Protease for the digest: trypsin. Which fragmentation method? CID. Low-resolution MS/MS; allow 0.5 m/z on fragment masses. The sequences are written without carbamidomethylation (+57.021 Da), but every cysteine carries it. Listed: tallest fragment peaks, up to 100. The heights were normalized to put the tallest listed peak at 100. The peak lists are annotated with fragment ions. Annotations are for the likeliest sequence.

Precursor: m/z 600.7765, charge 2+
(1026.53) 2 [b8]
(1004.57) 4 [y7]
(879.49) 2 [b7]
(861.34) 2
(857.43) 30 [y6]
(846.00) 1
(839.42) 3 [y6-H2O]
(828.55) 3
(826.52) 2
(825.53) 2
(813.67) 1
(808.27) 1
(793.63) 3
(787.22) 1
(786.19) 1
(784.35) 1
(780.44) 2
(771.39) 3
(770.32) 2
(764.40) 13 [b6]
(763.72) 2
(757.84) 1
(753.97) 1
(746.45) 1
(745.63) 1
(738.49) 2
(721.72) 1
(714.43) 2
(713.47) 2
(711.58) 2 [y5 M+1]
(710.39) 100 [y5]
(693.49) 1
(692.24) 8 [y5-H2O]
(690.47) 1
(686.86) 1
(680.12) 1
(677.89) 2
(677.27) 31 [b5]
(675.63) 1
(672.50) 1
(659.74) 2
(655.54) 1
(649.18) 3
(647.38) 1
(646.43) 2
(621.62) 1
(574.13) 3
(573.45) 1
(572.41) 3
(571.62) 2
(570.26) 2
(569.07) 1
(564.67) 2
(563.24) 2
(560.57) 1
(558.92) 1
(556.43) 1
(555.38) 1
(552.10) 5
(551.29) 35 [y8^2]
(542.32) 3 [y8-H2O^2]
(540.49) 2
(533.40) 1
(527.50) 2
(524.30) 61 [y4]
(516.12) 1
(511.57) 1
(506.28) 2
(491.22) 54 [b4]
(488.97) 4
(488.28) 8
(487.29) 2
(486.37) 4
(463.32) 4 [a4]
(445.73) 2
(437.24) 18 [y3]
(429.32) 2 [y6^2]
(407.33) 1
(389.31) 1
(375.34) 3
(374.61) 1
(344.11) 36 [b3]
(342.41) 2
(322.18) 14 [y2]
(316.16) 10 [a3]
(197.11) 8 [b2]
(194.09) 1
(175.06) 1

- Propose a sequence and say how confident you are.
  [Formyl]-APFFWSDFR
Confidence in the match: 90%

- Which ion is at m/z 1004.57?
  The peak at m/z 1004.57 belongs to y7, i.e. the last 7 residues (FFWSDFR), charge 1+.

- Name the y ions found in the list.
  y2, y3, y4, y5, y6, y7 and y8.